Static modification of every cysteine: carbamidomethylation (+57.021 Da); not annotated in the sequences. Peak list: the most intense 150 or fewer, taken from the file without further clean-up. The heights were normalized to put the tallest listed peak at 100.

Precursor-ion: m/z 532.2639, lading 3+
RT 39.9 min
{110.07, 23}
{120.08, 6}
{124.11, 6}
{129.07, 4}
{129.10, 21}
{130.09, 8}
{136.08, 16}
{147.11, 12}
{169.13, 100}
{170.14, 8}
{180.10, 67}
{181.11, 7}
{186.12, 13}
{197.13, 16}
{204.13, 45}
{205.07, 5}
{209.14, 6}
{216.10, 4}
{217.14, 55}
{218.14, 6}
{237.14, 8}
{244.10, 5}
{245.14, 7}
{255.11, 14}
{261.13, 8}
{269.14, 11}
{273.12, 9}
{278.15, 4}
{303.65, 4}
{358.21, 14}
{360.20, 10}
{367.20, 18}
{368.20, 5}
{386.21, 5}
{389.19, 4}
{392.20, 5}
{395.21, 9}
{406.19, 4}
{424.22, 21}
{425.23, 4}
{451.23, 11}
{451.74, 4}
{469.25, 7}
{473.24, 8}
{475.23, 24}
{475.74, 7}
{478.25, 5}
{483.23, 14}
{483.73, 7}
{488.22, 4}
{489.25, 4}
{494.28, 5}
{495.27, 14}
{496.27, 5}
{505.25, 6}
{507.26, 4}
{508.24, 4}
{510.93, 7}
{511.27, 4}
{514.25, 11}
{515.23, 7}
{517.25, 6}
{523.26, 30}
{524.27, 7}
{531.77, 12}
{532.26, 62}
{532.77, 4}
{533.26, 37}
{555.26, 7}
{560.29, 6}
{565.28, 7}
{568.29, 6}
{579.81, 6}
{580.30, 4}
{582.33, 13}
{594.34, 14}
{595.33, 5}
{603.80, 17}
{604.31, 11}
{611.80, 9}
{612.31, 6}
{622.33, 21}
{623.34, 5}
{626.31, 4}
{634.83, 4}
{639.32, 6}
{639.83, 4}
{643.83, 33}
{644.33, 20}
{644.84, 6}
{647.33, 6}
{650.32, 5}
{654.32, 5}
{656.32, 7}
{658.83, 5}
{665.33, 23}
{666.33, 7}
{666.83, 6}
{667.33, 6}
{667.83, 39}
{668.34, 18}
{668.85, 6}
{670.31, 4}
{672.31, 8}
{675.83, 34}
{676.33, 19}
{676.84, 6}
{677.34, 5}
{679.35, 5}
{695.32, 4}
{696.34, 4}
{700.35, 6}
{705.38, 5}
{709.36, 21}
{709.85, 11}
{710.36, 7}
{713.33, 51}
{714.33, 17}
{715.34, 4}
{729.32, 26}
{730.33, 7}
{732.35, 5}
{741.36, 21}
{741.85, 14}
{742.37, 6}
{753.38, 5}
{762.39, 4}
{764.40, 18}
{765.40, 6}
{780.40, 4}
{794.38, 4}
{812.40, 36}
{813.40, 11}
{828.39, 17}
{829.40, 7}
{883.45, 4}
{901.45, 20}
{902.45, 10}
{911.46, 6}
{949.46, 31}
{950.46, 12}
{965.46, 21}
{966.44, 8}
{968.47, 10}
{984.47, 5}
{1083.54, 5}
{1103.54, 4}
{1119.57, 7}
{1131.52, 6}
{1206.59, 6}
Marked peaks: 147.11 [y(1)+], 204.13 [y(2)+], 367.20 [y(3)+], 424.22 [y(4)+], 555.26 [y(5)+], 713.33 [y(7)+], 812.40 [y(8)+], 949.46 [y(9)+], 475.23 [y(9)++], 1119.57 [y(11)+], 560.29 [y(11)++], 1206.59 [y(12)+], 603.80 [y(12)++], 639.32 [y(13)++], 667.83 [y(14)++], 741.36 [y(15)++], 261.13 [b(2)+], 389.19 [b(4)+], 392.20 [b(8)++], 129.10 [y(1)-H2O+], 130.09 [y(1)-NH3+], 186.12 [y(2)-H2O+], 695.32 [y(7)-H2O+], 794.38 [y(8)-H2O+], 523.26 [y(10)-NH3++], 658.83 [y(14)-H2O++], 197.13 [b(2)-CH4SO+], 515.23 [b(6)-H2O+], 510.93 [precursor-CH4SO+++], 532.26 [precursor+++], 216.10 [internal-GAS], 273.12 [internal-GASG], 395.21 [internal-SGIH], 110.07 [immonium H], 136.08 [immonium Y], 425.23 [y(4)+ M+1], 604.31 [y(12)++ M+1], 639.83 [y(13)++ M+1], 668.34 [y(14)++ M+1], 714.33 [y(7)+ M+1], 715.34 [y(7)+ M+2], 741.85 [y(15)++ M+1], 813.40 [y(8)+ M+1]
Sequence: LM[+15.9949]GASGIHVGTMGYGK, very high, 99%
Mods: oxidation on M2
Theoretical neutral mass: 1593.7643 Da
Bonds covered: 13 of 15
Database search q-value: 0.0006
Observed mass: 1593.770 Da

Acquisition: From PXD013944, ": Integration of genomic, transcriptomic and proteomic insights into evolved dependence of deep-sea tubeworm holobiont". Digestion of the proteins employed trypsin. The spectra were recorded on LTQ Orbitrap.